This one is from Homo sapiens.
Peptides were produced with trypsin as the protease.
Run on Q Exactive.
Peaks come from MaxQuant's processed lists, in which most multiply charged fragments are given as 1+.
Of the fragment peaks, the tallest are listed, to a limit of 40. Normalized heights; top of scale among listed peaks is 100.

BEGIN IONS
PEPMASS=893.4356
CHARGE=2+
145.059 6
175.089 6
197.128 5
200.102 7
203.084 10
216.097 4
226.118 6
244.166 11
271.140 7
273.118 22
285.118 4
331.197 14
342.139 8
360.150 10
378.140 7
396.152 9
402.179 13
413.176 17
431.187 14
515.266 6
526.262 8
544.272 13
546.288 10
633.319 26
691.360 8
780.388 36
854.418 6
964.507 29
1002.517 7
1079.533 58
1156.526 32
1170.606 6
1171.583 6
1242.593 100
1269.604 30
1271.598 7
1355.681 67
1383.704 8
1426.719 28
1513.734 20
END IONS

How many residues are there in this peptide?
A total of 17 residues.

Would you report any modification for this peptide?
No reportable modification.

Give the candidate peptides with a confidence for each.
SGQSALYDALFSSQSPK [high, 99%]

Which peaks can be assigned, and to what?
1242.593 (y11+), 1355.681 (y12+), 1079.533 (y10+), 780.388 (y7+), 964.507 (y9+), 1426.719 (y13+), 633.319 (y6+), 273.118 (b3+), 413.176 (b5-H2O+), 431.187 (b5+), 331.197 (y3+), 544.272 (b6+), 244.166 (y2+), 546.288 (y5+), 360.150 (b4+), 342.139 (b4-H2O+), 526.262 (b6-H2O+), 145.059 (b2+), 216.097 (internal QS)

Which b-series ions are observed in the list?
b2, b3, b4, b5 and b6.

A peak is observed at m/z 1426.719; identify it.
m/z 1426.719 corresponds to y13+, i.e. the last 13 residues (ALYDALFSSQSPK), charge 1+.

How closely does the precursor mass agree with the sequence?
Theory gives m/z 893.4363; the error is then -0.8 ppm.

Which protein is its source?
RanBP2-like and GRIP domain-containing protein 3 (RGPD3, A6NKT7), residues 381 to 397; the same sequence is also encoded elsewhere (other genes: 2).